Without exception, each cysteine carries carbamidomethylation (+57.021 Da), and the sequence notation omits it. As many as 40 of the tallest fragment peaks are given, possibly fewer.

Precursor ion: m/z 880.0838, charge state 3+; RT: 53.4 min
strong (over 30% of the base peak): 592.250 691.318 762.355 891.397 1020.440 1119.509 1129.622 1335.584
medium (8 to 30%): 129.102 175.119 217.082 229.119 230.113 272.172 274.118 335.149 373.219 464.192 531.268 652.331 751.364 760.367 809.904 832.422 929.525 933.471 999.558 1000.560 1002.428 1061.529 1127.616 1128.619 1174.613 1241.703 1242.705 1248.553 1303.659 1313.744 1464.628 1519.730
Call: KKMESDLTQLQ[+0.9840]SEVEEAVQECR (99%)
Mods: deamidation on Q11
Formula: C107H180N30O43S2
Mass error: +1.3 ppm
Intensity explained: 78%
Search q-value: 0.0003
From protein: Myosin-6 (MYH6, P13533)
Protein's organism: Homo sapiens
Precursor neutral mass: 2637.230 Da
Order not shown by the fragments: M3-L7
Assignments:
1020.440 → y(8)
891.397 → y(7)
762.355 → y(6)
1119.509 → y(9)
592.250 → y(4)
1335.584 → y(11)
691.318 → y(5)
1061.529 → b(9)
335.149 → y(2)
464.192 → y(3)
1464.628 → y(12)
933.471 → b(8)
1248.553 → y(10)
531.268 → b(9)^2+
652.331 → b(11)^2+
760.367 → b(13)^2+
1174.613 → b(10)
751.364 → b(13)-H2O^2+
129.102 → b(2)^2+
1303.659 → b(11)
832.422 → b(7)
175.119 → y(1)
230.113 → internal TQ
217.082 → internal ES
809.904 → b(14)^2+
229.119 → internal DL
1002.428 → y(8)-H2O
1519.730 → b(13)

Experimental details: The specimen is from Homo sapiens. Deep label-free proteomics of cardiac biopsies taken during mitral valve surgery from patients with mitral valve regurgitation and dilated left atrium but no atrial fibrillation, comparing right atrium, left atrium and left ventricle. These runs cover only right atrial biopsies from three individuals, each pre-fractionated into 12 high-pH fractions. Sample conditions: material: right atrium biopsy; clinical group: mitral valve regurgitation; fraction: 6. Proteolytic enzyme: trypsin. Acquisition: HCD on Q Exactive.